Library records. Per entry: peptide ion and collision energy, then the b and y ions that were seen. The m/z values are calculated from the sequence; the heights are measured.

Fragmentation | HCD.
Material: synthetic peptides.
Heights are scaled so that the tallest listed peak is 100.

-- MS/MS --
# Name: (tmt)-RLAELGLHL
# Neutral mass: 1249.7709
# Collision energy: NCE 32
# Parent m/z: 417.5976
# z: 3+
#peak_mz | Relative | Annotation
132.102 | 5 | y1
193.639 | 2 | b1^2+
269.161 | 18 | y2
350.221 | 11 | b4^2+
406.763 | 6 | b5^2+
435.274 | 100 | b6^2+
439.266 | 3 | y4
491.816 | 96 | b7^2+
552.350 | 2 | y5
560.345 | 5 | b8^2+
699.435 | 2 | b4
869.541 | 29 | b6
982.625 | 5 | b7

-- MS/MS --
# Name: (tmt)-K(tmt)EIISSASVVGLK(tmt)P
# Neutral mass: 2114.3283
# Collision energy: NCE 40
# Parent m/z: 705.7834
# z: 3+
#peak_mz | Relative | Annotation
116.071 | 6 | y1
294.218 | 4 | b1^2+
358.739 | 60 | b2^2+
415.281 | 51 | b3^2+
471.823 | 35 | b4^2+
473.328 | 40 | y2
515.339 | 34 | b5^2+
558.855 | 56 | b6^2+
586.413 | 10 | y3
587.428 | 7 | b1
594.374 | 57 | b7^2+
637.890 | 100 | b8^2+
643.434 | 55 | y4
687.424 | 19 | b9^2+
716.471 | 8 | b2
736.958 | 10 | b10^2+
742.502 | 33 | y5
765.469 | 10 | b11^2+
829.555 | 10 | b3
841.571 | 4 | y6
928.603 | 6 | y7
942.639 | 7 | b4
999.640 | 2 | y8
1000.640 | 1 | b13^2+
1029.671 | 4 | b5
1086.672 | 3 | y9
1116.703 | 4 | b6
1173.704 | 4 | y10
1187.740 | 4 | b7
1274.772 | 7 | b8
1286.788 | 1 | y11
1373.840 | 3 | b9
1472.909 | 1 | b10
1529.930 | 1 | b11

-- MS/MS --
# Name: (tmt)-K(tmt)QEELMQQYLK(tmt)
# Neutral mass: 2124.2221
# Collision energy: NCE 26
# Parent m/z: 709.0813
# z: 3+
#peak_mz | Relative | Annotation
294.218 | 3 | b1^2+
358.247 | 4 | b2^2+
376.276 | 54 | y1
390.744 | 2 | y4^2+
422.768 | 14 | b3^2+
454.774 | 3 | y5^2+
487.290 | 46 | b4^2+
489.360 | 52 | y2
520.294 | 3 | y6^2+
543.832 | 57 | b5^2+
587.428 | 2 | b1
609.352 | 74 | b6^2+
652.423 | 66 | y3
673.381 | 95 | b7^2+
737.410 | 100 | b8^2+
780.482 | 45 | y4
818.942 | 57 | b9^2+
875.484 | 22 | b10^2+
908.540 | 27 | y5
973.572 | 6 | b4
1039.581 | 13 | y6
1086.656 | 12 | b5
1152.665 | 7 | y7
1217.696 | 13 | b6
1281.707 | 4 | y8
1345.755 | 7 | b7

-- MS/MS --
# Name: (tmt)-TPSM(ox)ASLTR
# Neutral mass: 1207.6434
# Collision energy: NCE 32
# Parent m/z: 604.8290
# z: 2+
#peak_mz | Relative | Annotation
175.119 | 37 | y1
276.167 | 3 | y2
331.218 | 100 | b1
389.251 | 3 | y3
439.724 | 5 | y8^2+
476.283 | 3 | y4
515.303 | 4 | b3
547.320 | 5 | y5
662.338 | 3 | b4
733.375 | 4 | b5
781.387 | 2 | y7
820.407 | 8 | b6
878.440 | 40 | y8
933.491 | 7 | b7
1034.539 | 7 | b8

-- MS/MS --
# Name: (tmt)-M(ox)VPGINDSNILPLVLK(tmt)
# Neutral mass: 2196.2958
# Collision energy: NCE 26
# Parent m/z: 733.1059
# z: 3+
#peak_mz | Relative | Annotation
376.276 | 22 | y1
399.786 | 39 | y5^2+
456.328 | 11 | y6^2+
476.274 | 23 | b2
489.360 | 27 | y2
588.428 | 13 | y3
701.512 | 5 | y4
743.432 | 12 | b5
798.565 | 100 | y5
857.475 | 5 | b6
911.649 | 17 | y6
972.502 | 4 | b7
1059.534 | 3 | b8
1173.577 | 14 | b9
1286.661 | 11 | b10
1399.745 | 19 | b11

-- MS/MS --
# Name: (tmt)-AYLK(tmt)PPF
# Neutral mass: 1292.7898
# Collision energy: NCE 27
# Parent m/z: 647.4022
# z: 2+
#peak_mz | Relative | Annotation
263.139 | 6 | y2
301.207 | 30 | b1
360.192 | 100 | y3
464.271 | 18 | b2
467.810 | 99 | b4^2+
516.336 | 15 | b5^2+
577.355 | 18 | b3
717.450 | 21 | y4
830.534 | 10 | y5
934.613 | 59 | b4
993.597 | 17 | y6

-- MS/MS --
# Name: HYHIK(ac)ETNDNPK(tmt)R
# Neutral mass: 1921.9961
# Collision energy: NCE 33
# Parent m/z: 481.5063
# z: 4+
#peak_mz | Relative | Annotation
175.119 | 11 | y1
219.598 | 11 | b3^2+
276.140 | 4 | b4^2+
301.130 | 23 | b2
315.218 | 5 | y3^2+
361.193 | 23 | b5^2+
372.240 | 60 | y4^2+
425.714 | 9 | b6^2+
429.753 | 5 | y5^2+
438.188 | 30 | b3
458.251 | 5 | y9^3+
486.775 | 18 | y6^2+
495.946 | 13 | y10^3+
537.299 | 56 | y7^2+
541.632 | 7 | y11^3+
551.273 | 12 | b4
590.773 | 7 | b9^2+
595.986 | 10 | y12^3+
601.820 | 100 | y8^2+
686.873 | 76 | y9^2+
743.415 | 17 | y10^2+

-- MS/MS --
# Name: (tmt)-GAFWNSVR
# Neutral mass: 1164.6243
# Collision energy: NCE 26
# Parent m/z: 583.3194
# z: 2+
#peak_mz | Relative | Annotation
175.119 | 100 | y1
274.187 | 5 | y2
287.192 | 8 | b1
358.229 | 18 | b2
361.219 | 7 | y3
475.262 | 6 | y4
505.297 | 33 | b3
661.342 | 9 | y5
691.377 | 30 | b4
805.419 | 39 | b5
808.410 | 16 | y6
879.447 | 11 | y7
892.451 | 58 | b6
991.520 | 58 | b7

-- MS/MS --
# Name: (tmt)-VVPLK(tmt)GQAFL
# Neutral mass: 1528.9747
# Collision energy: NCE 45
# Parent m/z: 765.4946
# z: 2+
#peak_mz | Relative | Annotation
279.170 | 3 | y2
329.239 | 100 | b1
428.307 | 49 | b2
498.355 | 5 | b5^2+
525.360 | 4 | b3
526.865 | 5 | b6^2+
590.895 | 13 | b7^2+
626.413 | 4 | b8^2+
638.444 | 5 | b4
892.545 | 5 | y6
1005.629 | 1 | y7
1102.682 | 10 | y8
1201.751 | 2 | y9